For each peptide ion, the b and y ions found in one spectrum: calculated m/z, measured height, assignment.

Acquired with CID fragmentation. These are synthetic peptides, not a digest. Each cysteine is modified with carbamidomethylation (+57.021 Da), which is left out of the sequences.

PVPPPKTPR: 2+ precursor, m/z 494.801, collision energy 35
197.128[1] b(2)
299.687[1] y(5)++
348.214[2] y(6)++
396.740[100] y(7)++
446.274[2] y(8)++
488.287[4] b(5)
598.367[1] y(5)
695.420[2] y(6)
792.473[6] y(7)

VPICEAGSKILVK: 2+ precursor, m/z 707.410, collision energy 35
246.181[4] y(2)
310.213[24] b(3)
359.265[6] y(3)
470.243[4] b(4)
471.739[2] b(9)++
472.349[6] y(4)
528.281[4] b(10)++
552.808[16] y(10)++
584.823[5] b(11)++
599.286[9] b(5)
600.444[6] y(5)
609.350[17] y(11)++
634.358[7] b(12)++
657.876[100] y(12)++
670.323[11] b(6)
687.476[5] y(6)
727.344[3] b(7)
744.498[15] y(7)
814.376[2] b(8)
815.535[19] y(8)
942.471[7] b(9)
944.578[14] y(9)
1055.555[8] b(10)
1104.608[22] y(10)
1168.639[15] b(11)
1217.692[11] y(11)
1267.708[14] b(12)

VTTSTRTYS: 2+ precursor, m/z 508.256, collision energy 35
201.123[8] b(2)
269.113[2] y(2)
370.161[1] y(3)
389.203[1] b(4)
408.198[10] y(7)++
455.735[25] b(8)++
458.722[5] y(8)++
490.251[100] b(5)
526.262[4] y(4)
627.310[7] y(5)
646.352[3] b(6)
714.342[7] y(6)
747.400[4] b(7)
815.389[24] y(7)
910.463[3] b(8)
916.437[2] y(8)

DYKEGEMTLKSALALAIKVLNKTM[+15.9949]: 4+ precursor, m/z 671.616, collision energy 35
267.101[9] y(2)
395.196[9] y(3)
425.247[13] y(7)++
444.276[4] y(12)+++
509.239[30] y(4)
517.307[4] y(9)++
536.235[17] b(4)
539.664[13] y(15)+++
573.849[9] y(10)++
574.631[9] b(16)+++
577.358[9] y(16)+++
593.257[9] b(5)
598.287[30] b(10)++
609.368[13] y(11)++
611.041[9] y(17)+++
612.326[4] b(17)+++
622.323[65] y(5)
641.803[4] b(11)++
655.024[57] b(18)+++
697.735[4] y(19)+++
701.429[22] y(13)++
716.743[100] y(20)+++
721.391[78] y(6)
722.299[52] b(6)
725.741[9] b(20)+++
733.863[9] b(13)++
744.945[57] y(14)++
763.756[4] b(21)+++
769.382[30] b(14)++
806.454[13] b(22)+++
808.992[43] y(15)++
825.924[30] b(15)++
840.136[26] b(23)+++
849.486[35] y(7)
853.340[13] b(7)
861.443[57] b(16)++
865.534[13] y(16)++
917.985[17] b(17)++
954.387[9] b(8)
962.570[9] y(8)
982.032[9] b(18)++
1031.566[4] b(19)++
1033.607[4] y(9)
1067.471[17] b(9)